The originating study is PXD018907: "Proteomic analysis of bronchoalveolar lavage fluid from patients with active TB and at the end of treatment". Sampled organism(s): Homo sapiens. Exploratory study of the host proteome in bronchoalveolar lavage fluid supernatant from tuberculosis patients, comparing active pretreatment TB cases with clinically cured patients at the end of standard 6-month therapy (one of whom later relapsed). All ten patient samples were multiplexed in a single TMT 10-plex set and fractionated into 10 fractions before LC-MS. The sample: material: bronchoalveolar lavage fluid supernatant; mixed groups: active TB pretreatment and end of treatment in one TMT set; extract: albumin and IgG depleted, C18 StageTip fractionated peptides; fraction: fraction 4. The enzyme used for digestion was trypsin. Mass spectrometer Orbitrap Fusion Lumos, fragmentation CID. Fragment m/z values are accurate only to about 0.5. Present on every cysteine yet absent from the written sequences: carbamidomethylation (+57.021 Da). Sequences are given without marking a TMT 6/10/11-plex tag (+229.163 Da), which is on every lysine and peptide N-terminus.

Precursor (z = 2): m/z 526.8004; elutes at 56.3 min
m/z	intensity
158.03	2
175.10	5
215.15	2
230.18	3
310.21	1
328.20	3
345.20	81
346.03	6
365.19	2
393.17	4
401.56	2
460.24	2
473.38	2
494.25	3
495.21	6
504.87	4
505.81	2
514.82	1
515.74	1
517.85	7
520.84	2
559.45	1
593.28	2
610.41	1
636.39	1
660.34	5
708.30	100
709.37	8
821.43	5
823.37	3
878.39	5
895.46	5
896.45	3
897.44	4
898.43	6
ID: YTVDLGR
Chance of being right: 99%
Runners-up: none
Modifications: only the fixed ones | Error: -0.2 ppm | Explained intensity: 80% | Bond coverage: 6 of 6 | Specificity: one end was not made by the enzyme
Assignments: 708.30 is b4, 345.20 is y3, 709.37 is b4 13C, 517.85 is prec-H2O^2+, 821.43 is b5, 175.10 is y1, 878.39 is b6, 660.34 is y6, 393.17 is b1, 494.25 is b2, 328.20 is y3-NH3, 593.28 is b3, 365.19 is a1